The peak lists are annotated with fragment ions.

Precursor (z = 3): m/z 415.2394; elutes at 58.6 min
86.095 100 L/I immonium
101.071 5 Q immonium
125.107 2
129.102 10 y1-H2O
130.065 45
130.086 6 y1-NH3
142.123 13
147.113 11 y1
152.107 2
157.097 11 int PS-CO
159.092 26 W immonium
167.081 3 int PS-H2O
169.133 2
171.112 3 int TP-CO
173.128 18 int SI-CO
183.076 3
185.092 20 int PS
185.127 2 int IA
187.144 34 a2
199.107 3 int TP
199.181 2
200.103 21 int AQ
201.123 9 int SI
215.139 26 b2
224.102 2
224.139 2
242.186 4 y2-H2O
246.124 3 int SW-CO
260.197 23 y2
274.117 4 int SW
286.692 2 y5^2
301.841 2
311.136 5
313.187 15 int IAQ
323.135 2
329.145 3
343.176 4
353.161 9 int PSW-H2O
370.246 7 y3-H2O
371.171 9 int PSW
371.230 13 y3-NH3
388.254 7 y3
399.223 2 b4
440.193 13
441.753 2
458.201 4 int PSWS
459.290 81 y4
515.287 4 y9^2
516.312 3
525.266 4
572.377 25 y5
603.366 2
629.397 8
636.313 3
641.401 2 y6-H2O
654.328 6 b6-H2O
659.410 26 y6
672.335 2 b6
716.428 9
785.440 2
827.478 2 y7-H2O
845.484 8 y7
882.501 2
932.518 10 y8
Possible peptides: {"ITPSWSIAQLK": 0.99}
Modified residues: none
Stretches of unproven order: I1-T2

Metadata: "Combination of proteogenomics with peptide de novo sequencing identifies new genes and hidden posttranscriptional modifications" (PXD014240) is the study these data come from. Sample organism: Sordaria macrospora. Sample conditions: strain: R19027 (wild type); genotype: wild type; genome: PRJNA391581; material: mycelium; time: 7 days; medium: BMM liquid medium; method: trypsin digestion, pH 8. The peptides result from digestion with trypsin.